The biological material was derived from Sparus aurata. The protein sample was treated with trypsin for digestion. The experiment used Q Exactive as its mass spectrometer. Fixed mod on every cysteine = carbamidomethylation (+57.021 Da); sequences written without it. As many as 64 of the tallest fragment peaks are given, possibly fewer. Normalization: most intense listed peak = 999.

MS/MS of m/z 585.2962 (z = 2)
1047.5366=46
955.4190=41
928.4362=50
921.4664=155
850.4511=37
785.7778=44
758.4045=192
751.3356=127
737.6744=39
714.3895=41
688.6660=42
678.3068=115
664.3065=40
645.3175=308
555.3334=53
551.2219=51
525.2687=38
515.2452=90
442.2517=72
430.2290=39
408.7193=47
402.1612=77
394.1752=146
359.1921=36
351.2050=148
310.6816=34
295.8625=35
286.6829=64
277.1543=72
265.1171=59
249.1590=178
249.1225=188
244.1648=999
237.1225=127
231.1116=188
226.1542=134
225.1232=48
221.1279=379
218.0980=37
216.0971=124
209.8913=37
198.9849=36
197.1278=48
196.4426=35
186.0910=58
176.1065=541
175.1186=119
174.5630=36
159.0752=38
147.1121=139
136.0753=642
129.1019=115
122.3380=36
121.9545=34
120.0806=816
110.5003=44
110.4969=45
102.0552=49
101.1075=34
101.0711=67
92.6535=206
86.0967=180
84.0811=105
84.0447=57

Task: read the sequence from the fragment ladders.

The precursor appears at m/z 585.2962 with charge 2+; its neutral mass is 1168.578 Da.

y ions in order from the C-terminus, measured from water plus a proton (19.018):
y1 147.1121: +128.0943 = K
y2 244.1648: +97.0527 = P
y3 359.1921: +115.0273 = D
y4 430.2290: +71.0369 = A
y6 645.3175: +215.0885 = a gap that could be N + T, or Q + S
y7 758.4045: +113.0870 = L/I
y8 921.4664: +163.0619 = Y
Gap between the last y ion and the whole peptide (MH+): 248.12 = a gap that could be F + T

b series, read from the N-terminus, beginning at a proton (1.007):
b2 249.1225: +248.1152 = a gap that could be F + T
b4 525.2687: +276.1462 = a gap that could be L/I + Y

Reading, N- to C-terminus: {248.1152}YL{215.0885}ADPK (unresolved stretches are given as masses). Mass does not tell L from I, so L stands for either.

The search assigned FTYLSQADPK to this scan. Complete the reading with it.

248.1152: FT, 248.116 by calculation
215.0885: SQ, 215.091 by calculation
Total: 1168.576 Da calculated, 1168.578 Da from the precursor.

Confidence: secure
Assigned peaks: imm(Q-NH3) = 84.0447 | imm(K-NH3) = 84.0811 | imm(L/I) = 86.0967 | imm(Q) = 101.0711 | imm(K) = 101.1075 | imm(F) = 120.0806 | y1-H2O = 129.1019 | imm(Y) = 136.0753 | y1 = 147.1121 | int SQ = 216.0971 | a2 = 221.1279 | y2-H2O = 226.1542 | b2-H2O = 231.1116 | int TY-CO = 237.1225 | y2 = 244.1648 | b2 = 249.1225 | int YL-CO = 249.1590 | int TY = 265.1171 | int YL = 277.1543 | y3 = 359.1921 | b3-H2O = 394.1752 | int SQAD = 402.1612 | y4 = 430.2290 | b4 = 525.2687 | y6 = 645.3175 | y7 = 758.4045 | y8 = 921.4664